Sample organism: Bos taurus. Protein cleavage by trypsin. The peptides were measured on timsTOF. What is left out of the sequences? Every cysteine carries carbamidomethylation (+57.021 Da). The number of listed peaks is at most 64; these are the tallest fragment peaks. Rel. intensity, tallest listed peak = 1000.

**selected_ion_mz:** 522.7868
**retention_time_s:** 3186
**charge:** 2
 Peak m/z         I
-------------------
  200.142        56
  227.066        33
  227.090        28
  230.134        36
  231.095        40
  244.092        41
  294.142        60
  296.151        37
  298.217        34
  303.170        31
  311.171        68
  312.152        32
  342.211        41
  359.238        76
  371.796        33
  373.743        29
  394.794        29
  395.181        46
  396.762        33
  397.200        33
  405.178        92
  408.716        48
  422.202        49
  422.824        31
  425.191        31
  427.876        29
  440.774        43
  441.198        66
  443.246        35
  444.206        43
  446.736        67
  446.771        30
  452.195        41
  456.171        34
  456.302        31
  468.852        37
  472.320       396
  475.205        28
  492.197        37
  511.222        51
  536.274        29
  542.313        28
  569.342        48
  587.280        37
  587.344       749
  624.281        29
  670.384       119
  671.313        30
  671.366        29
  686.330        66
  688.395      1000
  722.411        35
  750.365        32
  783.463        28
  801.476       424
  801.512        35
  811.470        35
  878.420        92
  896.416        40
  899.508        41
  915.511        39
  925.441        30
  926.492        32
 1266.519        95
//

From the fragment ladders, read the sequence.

Neutral precursor mass: 1043.559 Da, from m/z 522.7868 at charge 2+.

y series from the C-terminal end, starting value H2O + H+ (19.018):
y? 359.238: +340.220 = a stretch that the mass alone does not identify
y? 472.320: +113.082 = L/I
y? 587.344: +115.024 = D
y? 688.395: +101.051 = T
y? 801.476: +113.081 = L/I
y? 915.511: +114.035 = N
Difference between MH+ and the last y ion: 129.06 = E

The b-ion series, read from the N-terminus, with a start of 1.007 (one proton):
b2 244.092: +243.085 = possibly D + Q, or E + N, or G + W
b? 686.330: +442.238 = a stretch that the mass alone does not identify
From the end of the b ladder to the whole peptide (MH+, less water): 340.23 = a stretch that the mass alone does not identify

From these steps alone: ENLTDL<340.220>. I and L are not distinguished.

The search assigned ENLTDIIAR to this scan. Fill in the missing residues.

IAR accounts for the 340.220 gap (calc. 340.222).
Peptide mass: 1043.561 Da (calculated).

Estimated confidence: 0.99
Explained peaks: 227.07 [b2-NH3] | 244.09 [b2] | 342.21 [y3-NH3] | 359.24 [y3] | 441.20 [b4-NH3] | 443.25 [internal LTDI] | 444.21 [internal NLTD] | 472.32 [y4] | 569.34 [y5-H2O] | 587.34 [y5] | 670.38 [y6-H2O] | 671.37 [y6-NH3] | 686.33 [b6] | 688.40 [y6] | 783.46 [y7-H2O] | 801.48 [y7] | 915.51 [y8]